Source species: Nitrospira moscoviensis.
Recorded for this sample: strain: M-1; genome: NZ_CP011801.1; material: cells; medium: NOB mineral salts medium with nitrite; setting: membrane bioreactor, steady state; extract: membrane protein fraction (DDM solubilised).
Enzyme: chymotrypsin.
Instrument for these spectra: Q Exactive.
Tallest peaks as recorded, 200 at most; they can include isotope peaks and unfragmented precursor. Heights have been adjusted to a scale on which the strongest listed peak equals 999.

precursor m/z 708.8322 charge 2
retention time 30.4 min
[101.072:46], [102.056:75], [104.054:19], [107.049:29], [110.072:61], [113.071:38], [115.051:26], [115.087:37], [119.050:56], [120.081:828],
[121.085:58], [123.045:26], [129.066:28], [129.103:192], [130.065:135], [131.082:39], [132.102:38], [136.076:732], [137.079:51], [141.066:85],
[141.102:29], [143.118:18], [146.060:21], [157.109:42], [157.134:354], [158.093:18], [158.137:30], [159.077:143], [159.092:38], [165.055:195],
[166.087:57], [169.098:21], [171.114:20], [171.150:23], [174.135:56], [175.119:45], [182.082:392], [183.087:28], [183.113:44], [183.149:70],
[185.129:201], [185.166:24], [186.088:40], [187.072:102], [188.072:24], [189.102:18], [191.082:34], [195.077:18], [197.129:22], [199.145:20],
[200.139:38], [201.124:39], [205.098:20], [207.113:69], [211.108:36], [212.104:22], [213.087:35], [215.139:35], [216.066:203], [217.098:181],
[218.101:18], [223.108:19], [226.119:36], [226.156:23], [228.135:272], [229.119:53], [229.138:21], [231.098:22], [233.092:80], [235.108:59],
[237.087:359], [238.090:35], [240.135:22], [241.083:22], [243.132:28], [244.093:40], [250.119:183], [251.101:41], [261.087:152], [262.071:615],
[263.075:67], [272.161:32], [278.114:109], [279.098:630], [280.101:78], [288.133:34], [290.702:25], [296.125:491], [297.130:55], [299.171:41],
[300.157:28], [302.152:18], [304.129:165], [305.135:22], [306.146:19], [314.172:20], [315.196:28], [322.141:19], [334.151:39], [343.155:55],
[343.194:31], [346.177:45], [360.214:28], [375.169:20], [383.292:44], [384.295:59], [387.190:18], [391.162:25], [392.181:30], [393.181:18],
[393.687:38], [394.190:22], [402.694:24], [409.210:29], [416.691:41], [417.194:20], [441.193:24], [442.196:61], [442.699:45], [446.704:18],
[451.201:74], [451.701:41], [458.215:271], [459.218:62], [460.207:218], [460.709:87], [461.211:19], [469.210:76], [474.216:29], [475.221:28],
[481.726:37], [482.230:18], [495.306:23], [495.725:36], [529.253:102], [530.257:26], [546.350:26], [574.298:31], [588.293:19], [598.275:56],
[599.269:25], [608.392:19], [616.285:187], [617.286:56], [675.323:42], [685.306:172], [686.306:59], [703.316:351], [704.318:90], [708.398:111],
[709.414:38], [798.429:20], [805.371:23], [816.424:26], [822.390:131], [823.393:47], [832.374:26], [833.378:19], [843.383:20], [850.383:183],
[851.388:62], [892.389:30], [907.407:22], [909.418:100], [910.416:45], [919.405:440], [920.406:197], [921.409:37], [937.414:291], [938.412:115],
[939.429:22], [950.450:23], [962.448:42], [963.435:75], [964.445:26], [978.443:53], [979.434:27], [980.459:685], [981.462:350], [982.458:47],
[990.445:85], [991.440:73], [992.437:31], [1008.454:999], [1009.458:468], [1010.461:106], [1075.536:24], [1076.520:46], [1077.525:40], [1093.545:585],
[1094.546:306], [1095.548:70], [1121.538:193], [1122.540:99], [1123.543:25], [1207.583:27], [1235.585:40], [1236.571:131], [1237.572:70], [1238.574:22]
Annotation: y1 +Y at 182.082, y2 +N at 296.125, y3 +I at 409.210, b3 +RWD at 458.215, b4 +A at 529.253, b5 +S at 616.285, b6 +S at 703.316, b7 +F at 850.383, b8 +S at 937.414, b8^2 at 469.210, b9 +A at 1008.454, b10 +I at 1121.538, b11 +N at 1235.585, y2-18 at 278.114, y2-17 at 279.098, y3-17 at 392.181, b3-17 at 441.193, b5-18 at 598.275, b6-18 at 685.306, b6-18^2 at 343.155, b7-18 at 832.374, b7-18^2 at 416.691, b8-18 at 919.405, b8-18^2 at 460.207, b9-18 at 990.445, b9-18^2 at 495.725, a2 at 315.196, a5 at 588.293, a6 at 675.323, a7 at 822.390, a8 at 909.418, a9 at 980.459, a10 at 1093.545, a11 at 1207.583, internal-AS-28 at 131.082, internal-AS-18 at 141.066, internal-AI-28 at 157.134, internal-AS at 159.077, internal-AI at 185.129, internal-DA at 187.072, internal-IN-28 at 200.139, internal-SF-28 at 207.113, internal-SF-18 at 217.098, internal-IN at 228.135, internal-SF at 235.108, internal-SAI at 272.161, internal-FSA-18 at 288.133, internal-AIN at 299.171, internal-SSF-18 at 304.129, internal-FSA at 306.146, internal-SSF at 322.141, imm. F at 120.081, imm. Y at 136.076, imm. W at 159.092, imm. F iso1 at 121.085, imm. Y iso1 at 137.079, internal-AI-28 iso1 at 158.137, y1 iso1 at 183.087, internal-SF-18 iso1 at 218.101, internal-IN iso1 at 229.138, y2-17 iso1 at 280.101, y2 iso1 at 297.130, internal-SSF-18 iso1 at 305.135, b7-18^2 iso1 at 417.194, b3 iso1 at 459.218, b8-18^2 iso1 at 460.709, b8-18^2 iso2 at 461.211, b4 iso1 at 530.257, b5 iso1 at 617.286, b6-18 iso1 at 686.306, b6 iso1 at 704.318, a7 iso1 at 823.393, b7-18 iso1 at 833.378, b7 iso1 at 851.388, a8 iso1 at 910.416, b8-18 iso1 at 920.406, b8-18 iso2 at 921.409, b8 iso1 at 938.412, a9 iso1 at 981.462, a9 iso2 at 982.458, b9 iso1 at 1009.458, b9 iso2 at 1010.461, a10 iso1 at 1094.546, a10 iso2 at 1095.548, b10 iso1 at 1122.540, b10 iso2 at 1123.543
Call: RWDASSFSAINY
Confidence: 99%
Mods: none
Elemental formula: C64H89N17O20
Calculated monoisotopic mass: 1415.6470 Da
Precursor mass error: +2.0 ppm
Share of listed intensity explained: 70%
Bond coverage: 9 of 11
Source protein: Putative Vitamin B12 transporter BtuB (NITMOv2_1830, A0A0K2GBC1)
Precursor neutral mass: 1415.650 Da